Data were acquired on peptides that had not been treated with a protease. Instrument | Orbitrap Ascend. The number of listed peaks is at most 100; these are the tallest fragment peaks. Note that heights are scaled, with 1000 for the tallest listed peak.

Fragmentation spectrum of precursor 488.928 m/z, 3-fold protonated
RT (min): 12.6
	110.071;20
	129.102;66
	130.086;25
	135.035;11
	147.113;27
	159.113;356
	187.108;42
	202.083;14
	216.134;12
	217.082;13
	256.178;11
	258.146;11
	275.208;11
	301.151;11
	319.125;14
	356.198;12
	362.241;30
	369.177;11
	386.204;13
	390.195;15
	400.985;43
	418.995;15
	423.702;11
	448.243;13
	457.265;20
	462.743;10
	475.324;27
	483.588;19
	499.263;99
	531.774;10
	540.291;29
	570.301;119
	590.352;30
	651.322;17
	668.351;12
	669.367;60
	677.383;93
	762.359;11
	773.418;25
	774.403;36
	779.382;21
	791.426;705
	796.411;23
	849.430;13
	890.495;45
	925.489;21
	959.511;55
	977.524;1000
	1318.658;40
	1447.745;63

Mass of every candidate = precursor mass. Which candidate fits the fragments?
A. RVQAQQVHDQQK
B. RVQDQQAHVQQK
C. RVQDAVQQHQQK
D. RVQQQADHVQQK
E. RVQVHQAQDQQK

C.

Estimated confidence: 99%
Annotated peaks: 110.071 [immonium H]; 129.102 [y(1)-H2O]; 130.086 [y(1)-NH3]; 147.113 [y(1)]; 256.178 [b(2)]; 258.146 [y(2)-NH3]; 386.204 [y(3)-NH3]; 390.195 [y(6)-NH3++]; 448.243 [y(7)++]; 499.263 [b(4)]; 531.774 [b(9)++]; 540.291 [y(4)]; 570.301 [b(5)]; 651.322 [y(5)-NH3]; 668.351 [y(5)]; 669.367 [b(6)]; 779.382 [y(6)-NH3]; 796.411 [y(6)]; 925.489 [b(8)]; 1318.658 [b(11)]